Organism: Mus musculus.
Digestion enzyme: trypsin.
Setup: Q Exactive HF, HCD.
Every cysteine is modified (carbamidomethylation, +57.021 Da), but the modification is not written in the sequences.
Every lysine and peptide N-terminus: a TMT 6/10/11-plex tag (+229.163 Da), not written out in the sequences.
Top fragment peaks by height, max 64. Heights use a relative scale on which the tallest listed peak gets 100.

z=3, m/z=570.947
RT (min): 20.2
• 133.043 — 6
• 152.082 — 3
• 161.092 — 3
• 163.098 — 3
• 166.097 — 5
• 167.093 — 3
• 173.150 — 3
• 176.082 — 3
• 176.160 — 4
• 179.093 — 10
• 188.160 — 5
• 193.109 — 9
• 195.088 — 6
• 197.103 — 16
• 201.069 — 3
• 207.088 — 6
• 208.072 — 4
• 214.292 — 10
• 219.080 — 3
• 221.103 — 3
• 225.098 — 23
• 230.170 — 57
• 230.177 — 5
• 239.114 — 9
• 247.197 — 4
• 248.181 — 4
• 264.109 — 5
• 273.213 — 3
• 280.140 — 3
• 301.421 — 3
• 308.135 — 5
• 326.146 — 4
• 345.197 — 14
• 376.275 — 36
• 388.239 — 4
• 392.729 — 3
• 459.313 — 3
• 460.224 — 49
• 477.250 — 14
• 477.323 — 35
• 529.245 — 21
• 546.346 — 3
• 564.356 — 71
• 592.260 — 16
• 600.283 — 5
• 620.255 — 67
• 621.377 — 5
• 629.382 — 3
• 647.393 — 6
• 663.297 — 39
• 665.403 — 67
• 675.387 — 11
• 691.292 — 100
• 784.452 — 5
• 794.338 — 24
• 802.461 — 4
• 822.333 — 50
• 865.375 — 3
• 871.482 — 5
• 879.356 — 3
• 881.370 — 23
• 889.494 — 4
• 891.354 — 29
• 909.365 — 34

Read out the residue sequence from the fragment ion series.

From precursor m/z 570.947 and charge 3+, the neutral mass comes to 1709.819 Da.

y-ion ladder, read starting at the C-terminus, from H2O plus a proton (19.018):
y1 376.275: +357.257 = K(+229.16)
y2 477.323: +101.048 = T
y3 564.356: +87.033 = S
y4 665.403: +101.047 = T
y5 802.461: +137.058 = H
y6 889.494: +87.033 = S
Taking the last y ion from MH+ leaves 821.33 = a gap, left open

The b ladder begins at 1.007 (a proton) and is read from the N-terminus:
b1 345.197: +344.190 = D with the terminal +229.16
b2 460.224: +115.027 = D
b3 620.255: +160.031 = C(+57.02)
b4 691.292: +71.037 = A
b5 822.333: +131.041 = M
b6 909.365: +87.032 = S

The matching sequence is DDCAMSHTSTK, which has a calculated mass of 1709.812 Da.

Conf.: 0.99
Interpreted peaks: 133.043 [imm. C(cam)], 197.103 [internal SH-CO], 201.069 [internal MS-H2O], 207.088 [internal SH-H2O], 219.080 [internal MS], 221.103 [internal HT-H2O], 225.098 [internal SH], 230.170 [tag ion], 239.114 [internal HT], 308.135 [internal SHT-H2O], 326.146 [internal SHT], 345.197 [b1], 376.275 [y1], 392.729 [y5-H2O++], 459.313 [y2-H2O], 460.224 [b2], 477.323 [y2], 546.346 [y3-H2O], 564.356 [y3], 592.260 [a3], 620.255 [b3], 647.393 [y4-H2O], 663.297 [a4], 665.403 [y4], 691.292 [b4], 784.452 [y5-H2O], 794.338 [a5], 802.461 [y5], 822.333 [b5], 871.482 [y6-H2O], 881.370 [a6], 889.494 [y6], 891.354 [b6-H2O], 909.365 [b6]